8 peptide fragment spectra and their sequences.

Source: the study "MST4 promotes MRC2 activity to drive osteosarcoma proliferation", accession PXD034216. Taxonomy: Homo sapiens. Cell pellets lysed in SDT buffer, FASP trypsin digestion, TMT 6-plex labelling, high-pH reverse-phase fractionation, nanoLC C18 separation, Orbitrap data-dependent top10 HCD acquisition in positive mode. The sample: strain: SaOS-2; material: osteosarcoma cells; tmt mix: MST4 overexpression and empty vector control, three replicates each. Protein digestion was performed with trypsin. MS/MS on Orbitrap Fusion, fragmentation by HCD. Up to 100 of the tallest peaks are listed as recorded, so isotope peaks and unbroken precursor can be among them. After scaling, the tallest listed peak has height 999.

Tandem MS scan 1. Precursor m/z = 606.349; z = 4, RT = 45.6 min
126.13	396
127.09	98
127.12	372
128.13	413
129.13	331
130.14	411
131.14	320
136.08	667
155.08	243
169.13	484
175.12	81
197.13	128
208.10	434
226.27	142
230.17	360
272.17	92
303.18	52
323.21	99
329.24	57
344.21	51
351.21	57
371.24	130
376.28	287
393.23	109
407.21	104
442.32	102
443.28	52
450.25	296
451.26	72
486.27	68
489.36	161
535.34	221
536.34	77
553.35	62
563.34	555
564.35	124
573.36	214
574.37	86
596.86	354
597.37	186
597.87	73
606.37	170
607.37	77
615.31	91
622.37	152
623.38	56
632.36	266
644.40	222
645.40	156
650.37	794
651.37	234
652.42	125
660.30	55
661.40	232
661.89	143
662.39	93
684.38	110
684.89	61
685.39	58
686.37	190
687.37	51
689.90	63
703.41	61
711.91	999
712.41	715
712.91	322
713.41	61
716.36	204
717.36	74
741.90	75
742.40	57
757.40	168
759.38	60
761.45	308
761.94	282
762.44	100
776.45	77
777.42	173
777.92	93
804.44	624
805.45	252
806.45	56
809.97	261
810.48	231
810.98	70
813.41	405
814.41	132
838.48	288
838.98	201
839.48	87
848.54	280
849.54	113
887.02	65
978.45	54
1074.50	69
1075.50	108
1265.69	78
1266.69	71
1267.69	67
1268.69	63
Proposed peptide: (+229.16)-YGLSPGPVTESTRPVYLK(+229.16)
Confidence in the match: 99%
Ions assigned: 126.13 = reporter ion; 127.09 = internal-PG-28; 127.12 = reporter ion; 128.13 = reporter ion; 129.13 = reporter ion; 130.14 = reporter ion; 131.14 = reporter ion; 136.08 = imm Y; 155.08 = internal-PG; 169.13 = internal-PV-28; 197.13 = internal-PV; 230.17 = tag ion; 376.28 = y1; 393.23 = b1; 450.25 = b2; 451.26 = b2 iso1; 489.36 = y2; 535.34 = a3; 536.34 = a3 iso1; 553.35 = y7^2; 563.34 = b3; 564.35 = b3 iso1; 596.86 = y8^2; 597.37 = y8^2 iso1; 597.87 = y8^2 iso2; 622.37 = a4; 623.38 = a4 iso1; 632.36 = b4-18; 650.37 = b4; 651.37 = b4 iso1; 652.42 = y3; 711.91 = y10^2; 712.41 = y10^2 iso1; 712.91 = y10^2 iso2; 713.41 = y10^2 iso3; 761.45 = y11^2; 761.94 = y11^2 iso1; 762.44 = y11^2 iso2; 776.45 = a6; 804.44 = b6; 805.45 = b6 iso1; 806.45 = b6 iso2; 809.97 = y12^2; 810.48 = y12^2 iso1; 810.98 = y12^2 iso2; 838.48 = y13^2; 838.98 = y13^2 iso1; 839.48 = y13^2 iso2; 848.54 = y5; 849.54 = y5 iso1; 887.02 = y14^2

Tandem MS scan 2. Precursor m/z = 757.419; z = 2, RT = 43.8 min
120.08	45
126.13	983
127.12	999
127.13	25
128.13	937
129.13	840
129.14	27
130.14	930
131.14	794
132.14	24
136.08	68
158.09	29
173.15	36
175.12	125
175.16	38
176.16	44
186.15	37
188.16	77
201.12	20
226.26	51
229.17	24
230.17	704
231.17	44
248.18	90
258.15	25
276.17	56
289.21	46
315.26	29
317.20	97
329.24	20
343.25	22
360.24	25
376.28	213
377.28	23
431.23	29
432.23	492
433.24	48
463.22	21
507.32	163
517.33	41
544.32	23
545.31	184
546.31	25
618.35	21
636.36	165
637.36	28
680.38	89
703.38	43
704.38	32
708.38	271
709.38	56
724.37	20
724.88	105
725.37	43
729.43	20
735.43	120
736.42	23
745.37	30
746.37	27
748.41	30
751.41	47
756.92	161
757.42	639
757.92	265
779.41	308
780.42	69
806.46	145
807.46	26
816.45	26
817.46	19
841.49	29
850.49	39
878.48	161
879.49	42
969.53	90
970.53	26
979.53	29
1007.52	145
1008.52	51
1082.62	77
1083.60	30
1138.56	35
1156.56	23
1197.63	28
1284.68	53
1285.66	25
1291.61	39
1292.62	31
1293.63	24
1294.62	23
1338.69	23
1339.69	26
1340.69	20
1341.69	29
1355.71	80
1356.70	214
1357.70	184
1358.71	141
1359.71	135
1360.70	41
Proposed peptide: (+229.16)-SDLYAVEMK(+229.16)
Confidence in the match: 99%
Ions assigned: 126.13 = reporter ion; 127.12 = reporter ion; 127.13 = reporter ion; 128.13 = reporter ion; 129.13 = reporter ion; 129.14 = reporter ion; 130.14 = reporter ion; 131.14 = reporter ion; 132.14 = reporter ion iso1; 136.08 = imm Y; 230.17 = tag ion; 231.17 = tag ion iso1; 289.21 = a1; 317.20 = b1; 376.28 = y1; 377.28 = y1 iso1; 432.23 = b2; 463.22 = internal-DLYA; 507.32 = y2; 545.31 = b3; 546.31 = b3 iso1; 618.35 = y3-18; 636.36 = y3; 637.36 = y3 iso1; 680.38 = a4; 708.38 = b4; 709.38 = b4 iso1; 735.43 = y4; 751.41 = a5; 757.42 = prec^2; 757.92 = prec^2 iso1; 779.41 = b5; 780.42 = b5 iso1; 806.46 = y5; 807.46 = y5 iso1; 878.48 = b6; 879.49 = b6 iso1; 969.53 = y6; 970.53 = y6 iso1; 979.53 = a7; 1007.52 = b7; 1008.52 = b7 iso1; 1082.62 = y7; 1138.56 = b8; 1197.63 = y8

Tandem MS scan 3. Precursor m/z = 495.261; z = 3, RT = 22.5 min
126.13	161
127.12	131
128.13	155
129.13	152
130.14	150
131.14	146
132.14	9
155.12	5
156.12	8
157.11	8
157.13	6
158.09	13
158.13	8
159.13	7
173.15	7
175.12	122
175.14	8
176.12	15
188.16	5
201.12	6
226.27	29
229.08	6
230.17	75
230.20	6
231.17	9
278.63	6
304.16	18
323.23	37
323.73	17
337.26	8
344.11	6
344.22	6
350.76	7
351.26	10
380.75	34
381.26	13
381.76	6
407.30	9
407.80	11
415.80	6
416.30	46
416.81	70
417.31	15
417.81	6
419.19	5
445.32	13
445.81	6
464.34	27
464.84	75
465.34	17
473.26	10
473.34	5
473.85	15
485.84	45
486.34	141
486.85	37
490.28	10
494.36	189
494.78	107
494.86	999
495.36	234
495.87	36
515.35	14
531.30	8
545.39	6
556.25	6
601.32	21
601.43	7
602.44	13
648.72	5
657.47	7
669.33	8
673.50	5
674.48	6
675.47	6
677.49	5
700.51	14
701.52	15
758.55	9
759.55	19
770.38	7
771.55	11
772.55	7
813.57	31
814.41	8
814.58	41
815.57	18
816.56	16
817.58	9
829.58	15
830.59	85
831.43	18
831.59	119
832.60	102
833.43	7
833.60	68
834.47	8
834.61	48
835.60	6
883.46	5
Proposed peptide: (+229.16)-NEQLTLHDER
Confidence in the match: 90%
Ions assigned: 126.13 = reporter ion; 127.12 = reporter ion; 128.13 = reporter ion; 129.13 = reporter ion; 130.14 = reporter ion; 131.14 = reporter ion; 132.14 = reporter ion iso1; 157.11 = y1-18; 158.09 = y1-17; 175.12 = y1; 176.12 = y1 iso1; 230.17 = tag ion; 231.17 = tag ion iso1; 278.63 = y4^2; 304.16 = y2; 344.22 = b1; 419.19 = y3; 473.26 = b2; 556.25 = y4; 601.32 = b3; 669.33 = y5; 770.38 = y6; 883.46 = y7

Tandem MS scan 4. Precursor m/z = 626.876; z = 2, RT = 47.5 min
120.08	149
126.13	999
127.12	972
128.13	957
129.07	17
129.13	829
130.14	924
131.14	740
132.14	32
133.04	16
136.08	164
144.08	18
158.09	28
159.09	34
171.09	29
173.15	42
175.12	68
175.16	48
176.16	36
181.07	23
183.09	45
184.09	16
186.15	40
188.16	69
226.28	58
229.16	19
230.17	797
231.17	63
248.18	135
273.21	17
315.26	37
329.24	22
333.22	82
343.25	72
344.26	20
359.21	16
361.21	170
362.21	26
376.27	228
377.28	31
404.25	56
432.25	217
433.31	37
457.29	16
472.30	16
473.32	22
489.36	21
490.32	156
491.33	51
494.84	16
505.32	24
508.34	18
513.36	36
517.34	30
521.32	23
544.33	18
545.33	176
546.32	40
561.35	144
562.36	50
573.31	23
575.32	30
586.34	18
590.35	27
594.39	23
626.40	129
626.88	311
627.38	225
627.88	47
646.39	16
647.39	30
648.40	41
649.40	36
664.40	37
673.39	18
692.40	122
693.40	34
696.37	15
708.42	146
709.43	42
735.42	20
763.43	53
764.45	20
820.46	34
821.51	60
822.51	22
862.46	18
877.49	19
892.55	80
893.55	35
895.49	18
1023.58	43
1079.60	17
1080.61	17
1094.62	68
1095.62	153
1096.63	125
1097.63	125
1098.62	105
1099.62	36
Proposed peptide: (+229.16)-MALFAGGK(+229.16)
Confidence in the match: 99%
Ions assigned: 120.08 = imm F; 126.13 = reporter ion; 127.12 = reporter ion; 128.13 = reporter ion; 129.13 = reporter ion; 130.14 = reporter ion; 131.14 = reporter ion; 132.14 = reporter ion iso1; 230.17 = tag ion; 231.17 = tag ion iso1; 333.22 = a1; 361.21 = b1; 362.21 = b1 iso1; 376.27 = y1; 377.28 = y1 iso1; 404.25 = a2; 432.25 = b2; 490.32 = y3; 517.34 = a3; 544.33 = y4-17; 545.33 = b3; 561.35 = y4; 562.36 = y4 iso1; 626.88 = prec^2; 627.38 = prec^2 iso1; 627.88 = prec^2 iso2; 664.40 = a4; 692.40 = b4; 693.40 = b4 iso1; 708.42 = y5; 709.43 = y5 iso1; 763.43 = b5; 820.46 = b6; 821.51 = y6; 822.51 = y6 iso1; 892.55 = y7; 893.55 = y7 iso1

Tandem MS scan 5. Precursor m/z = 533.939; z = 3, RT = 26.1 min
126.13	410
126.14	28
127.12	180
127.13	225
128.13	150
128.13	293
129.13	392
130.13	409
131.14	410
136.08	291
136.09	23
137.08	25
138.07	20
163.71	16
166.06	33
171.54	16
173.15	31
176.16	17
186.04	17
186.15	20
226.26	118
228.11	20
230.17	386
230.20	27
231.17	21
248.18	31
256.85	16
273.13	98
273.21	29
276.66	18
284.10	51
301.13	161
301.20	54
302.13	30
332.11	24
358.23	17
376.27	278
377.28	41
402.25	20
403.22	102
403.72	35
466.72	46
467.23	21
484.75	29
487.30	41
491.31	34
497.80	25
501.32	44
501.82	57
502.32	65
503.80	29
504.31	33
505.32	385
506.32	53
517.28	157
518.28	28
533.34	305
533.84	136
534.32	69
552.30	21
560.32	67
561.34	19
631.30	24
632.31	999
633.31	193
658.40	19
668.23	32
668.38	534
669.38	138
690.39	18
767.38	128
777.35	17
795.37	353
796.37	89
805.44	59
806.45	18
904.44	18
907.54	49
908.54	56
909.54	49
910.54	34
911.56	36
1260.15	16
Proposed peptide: (+229.16)-ATDDYHYEK(+229.16)
Confidence in the match: 99%
Ions assigned: 126.13 = reporter ion; 127.12 = reporter ion; 127.13 = reporter ion; 128.13 = reporter ion; 128.13 = reporter ion; 129.13 = reporter ion; 130.13 = reporter ion; 131.14 = reporter ion; 136.08 = imm Y; 137.08 = imm Y iso1; 230.17 = tag ion; 231.17 = tag ion iso1; 273.13 = internal-YH-28; 273.21 = a1; 301.13 = internal-YH; 301.20 = b1; 302.13 = internal-YH iso1; 332.11 = internal-TDD; 376.27 = y1; 377.28 = y1 iso1; 402.25 = b2; 403.22 = y4^2; 403.72 = y4^2 iso1; 466.72 = b6^2; 484.75 = y5^2; 487.30 = y2-18; 505.32 = y2; 506.32 = y2 iso1; 517.28 = b3; 518.28 = b3 iso1; 632.31 = b4; 633.31 = b4 iso1; 668.38 = y3; 669.38 = y3 iso1; 777.35 = b5-18; 795.37 = b5; 796.37 = b5 iso1; 805.44 = y4

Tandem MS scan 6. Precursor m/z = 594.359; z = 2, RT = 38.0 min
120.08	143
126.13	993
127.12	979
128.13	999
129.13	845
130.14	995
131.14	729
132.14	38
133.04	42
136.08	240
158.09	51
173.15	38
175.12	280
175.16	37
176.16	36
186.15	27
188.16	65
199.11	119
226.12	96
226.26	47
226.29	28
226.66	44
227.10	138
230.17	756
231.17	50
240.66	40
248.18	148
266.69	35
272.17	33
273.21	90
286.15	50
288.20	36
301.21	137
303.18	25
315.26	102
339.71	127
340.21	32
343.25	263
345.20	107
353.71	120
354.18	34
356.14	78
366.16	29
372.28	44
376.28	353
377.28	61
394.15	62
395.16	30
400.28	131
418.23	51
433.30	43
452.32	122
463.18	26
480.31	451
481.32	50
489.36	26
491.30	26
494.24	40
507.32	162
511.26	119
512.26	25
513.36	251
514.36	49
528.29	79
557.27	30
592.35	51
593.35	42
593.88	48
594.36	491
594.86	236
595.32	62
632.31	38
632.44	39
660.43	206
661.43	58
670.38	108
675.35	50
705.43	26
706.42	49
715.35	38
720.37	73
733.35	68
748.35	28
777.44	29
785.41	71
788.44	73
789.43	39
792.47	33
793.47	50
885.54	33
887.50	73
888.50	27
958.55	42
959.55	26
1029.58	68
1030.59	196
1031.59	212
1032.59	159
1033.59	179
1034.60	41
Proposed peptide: (+229.16)-AVLFPQQR
Confidence in the match: 99%
Ions assigned: 120.08 = imm F; 126.13 = reporter ion; 127.12 = reporter ion; 128.13 = reporter ion; 129.13 = reporter ion; 130.14 = reporter ion; 131.14 = reporter ion; 132.14 = reporter ion iso1; 158.09 = y1-17; 175.12 = y1; 230.17 = tag ion; 231.17 = tag ion iso1; 273.21 = a1; 286.15 = y2-17; 301.21 = b1; 303.18 = y2; 354.18 = internal-PQQ; 372.28 = a2; 400.28 = b2; 511.26 = y4-17; 512.26 = y4-17 iso1; 513.36 = b3; 514.36 = b3 iso1; 528.29 = y4; 594.36 = prec^2; 632.44 = a4; 660.43 = b4; 661.43 = b4 iso1; 788.44 = y6; 885.54 = b6; 887.50 = y7; 888.50 = y7 iso1

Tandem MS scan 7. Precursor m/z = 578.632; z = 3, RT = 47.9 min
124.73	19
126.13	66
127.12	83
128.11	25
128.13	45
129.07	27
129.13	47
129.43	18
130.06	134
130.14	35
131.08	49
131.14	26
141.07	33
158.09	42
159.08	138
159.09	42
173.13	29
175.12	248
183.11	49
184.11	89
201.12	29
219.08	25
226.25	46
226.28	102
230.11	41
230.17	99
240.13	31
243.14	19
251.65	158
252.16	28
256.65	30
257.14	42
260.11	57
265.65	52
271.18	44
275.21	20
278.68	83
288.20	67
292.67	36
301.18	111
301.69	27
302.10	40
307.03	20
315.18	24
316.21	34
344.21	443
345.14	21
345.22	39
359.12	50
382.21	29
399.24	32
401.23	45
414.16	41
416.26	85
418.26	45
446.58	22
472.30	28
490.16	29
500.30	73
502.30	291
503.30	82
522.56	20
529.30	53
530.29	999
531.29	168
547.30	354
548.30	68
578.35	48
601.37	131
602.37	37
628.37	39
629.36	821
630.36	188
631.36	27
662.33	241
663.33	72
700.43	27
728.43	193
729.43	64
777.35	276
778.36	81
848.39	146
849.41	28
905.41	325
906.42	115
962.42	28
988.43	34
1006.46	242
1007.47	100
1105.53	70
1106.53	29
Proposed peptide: (+229.16)-NWVVTGADDMQIR
Confidence in the match: 99%
Ions assigned: 126.13 = reporter ion; 127.12 = reporter ion; 128.13 = reporter ion; 129.07 = internal-GA; 129.13 = reporter ion; 130.14 = reporter ion; 131.08 = internal-TG-28; 131.14 = reporter ion; 141.07 = internal-TG-18; 158.09 = y1-17; 159.08 = internal-TG; 159.09 = imm W; 173.13 = internal-VT-28; 175.12 = y1; 183.11 = internal-VT-18; 201.12 = internal-VT; 230.11 = internal-TGA; 230.17 = tag ion; 260.11 = internal-MQ; 271.18 = y2-17; 288.20 = y2; 302.10 = internal-ADD; 316.21 = a1; 344.21 = b1; 345.14 = internal-TGAD; 345.22 = b1 iso1; 359.12 = internal-GADD; 399.24 = y3-17; 416.26 = y3; 490.16 = internal-DDMQ; 502.30 = a2; 503.30 = a2 iso1; 530.29 = b2; 531.29 = b2 iso1; 547.30 = y4; 548.30 = y4 iso1; 601.37 = a3; 602.37 = a3 iso1; 629.36 = b3; 630.36 = b3 iso1; 631.36 = b3 iso2; 662.33 = y5; 663.33 = y5 iso1; 700.43 = a4; 728.43 = b4; 729.43 = b4 iso1; 777.35 = y6; 778.36 = y6 iso1; 848.39 = y7; 905.41 = y8; 906.42 = y8 iso1; 1006.46 = y9; 1007.47 = y9 iso1; 1105.53 = y10; 1106.53 = y10 iso1

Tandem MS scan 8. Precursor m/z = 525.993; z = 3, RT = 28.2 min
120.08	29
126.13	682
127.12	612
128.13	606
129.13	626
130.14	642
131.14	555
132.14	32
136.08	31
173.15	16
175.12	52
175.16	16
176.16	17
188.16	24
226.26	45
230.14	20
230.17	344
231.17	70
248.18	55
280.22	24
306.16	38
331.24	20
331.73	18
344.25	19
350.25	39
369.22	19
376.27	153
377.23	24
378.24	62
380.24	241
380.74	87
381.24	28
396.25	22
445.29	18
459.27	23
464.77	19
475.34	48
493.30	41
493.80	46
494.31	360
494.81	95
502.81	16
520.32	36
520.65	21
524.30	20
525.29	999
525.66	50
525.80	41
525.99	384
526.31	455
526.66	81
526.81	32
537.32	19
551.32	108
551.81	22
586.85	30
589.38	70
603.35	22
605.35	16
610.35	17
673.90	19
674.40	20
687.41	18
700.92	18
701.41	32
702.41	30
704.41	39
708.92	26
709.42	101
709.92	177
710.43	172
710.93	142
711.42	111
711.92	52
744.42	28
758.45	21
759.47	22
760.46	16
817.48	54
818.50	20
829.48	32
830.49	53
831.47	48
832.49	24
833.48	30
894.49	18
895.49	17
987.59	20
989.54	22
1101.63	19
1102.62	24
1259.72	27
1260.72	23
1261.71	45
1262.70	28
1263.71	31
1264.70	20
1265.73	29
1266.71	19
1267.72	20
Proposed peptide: (+229.16)-K(+229.16)GDIDNVK(+229.16)
Confidence in the match: 99%
Ions assigned: 126.13 = reporter ion; 127.12 = reporter ion; 128.13 = reporter ion; 129.13 = reporter ion; 130.14 = reporter ion; 131.14 = reporter ion; 132.14 = reporter ion iso1; 230.17 = tag ion; 231.17 = tag ion iso1; 376.27 = y1; 380.24 = b3^2; 380.74 = b3^2 iso1; 381.24 = b3^2 iso2; 475.34 = y2; 520.32 = prec-17^3; 520.65 = prec-17^3 iso1; 525.99 = prec^3; 551.32 = b6^2; 551.81 = b6^2 iso1; 589.38 = y3; 704.41 = y4; 759.47 = b3; 817.48 = y5; 987.59 = b5; 989.54 = y7; 1101.63 = b6